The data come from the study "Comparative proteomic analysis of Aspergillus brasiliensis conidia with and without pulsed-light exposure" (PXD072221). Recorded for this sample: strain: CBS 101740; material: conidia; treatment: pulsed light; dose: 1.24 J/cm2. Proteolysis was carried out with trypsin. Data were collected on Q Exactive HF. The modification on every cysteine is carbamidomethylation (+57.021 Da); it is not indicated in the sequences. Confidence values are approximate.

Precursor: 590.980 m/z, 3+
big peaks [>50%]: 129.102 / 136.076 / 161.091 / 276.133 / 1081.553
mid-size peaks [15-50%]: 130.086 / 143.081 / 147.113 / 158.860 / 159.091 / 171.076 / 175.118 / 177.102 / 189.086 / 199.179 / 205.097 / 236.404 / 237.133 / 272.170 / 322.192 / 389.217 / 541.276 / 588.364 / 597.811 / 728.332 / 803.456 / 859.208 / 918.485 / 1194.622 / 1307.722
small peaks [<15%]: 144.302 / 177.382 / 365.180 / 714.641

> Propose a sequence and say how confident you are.
STGFALIYDSQEALKK (99%)

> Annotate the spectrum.
147.113 y1
588.364 y5
803.456 y7
918.485 y8
1081.553 y9
541.276 y9 2+
1194.622 y10
597.811 y10 2+
1307.722 y11
189.086 b2
129.102 y1-H2O
130.086 y1-NH3
171.076 b2-H2O
161.091 a2
177.102 int. GF-CO
205.097 int. GF
276.133 int. GFA
389.217 int. GFAL
136.076 imm. Y

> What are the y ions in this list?
y1, y5, y7, y8, y9, y10 and y11.

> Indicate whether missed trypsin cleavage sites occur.
1 found, after K15.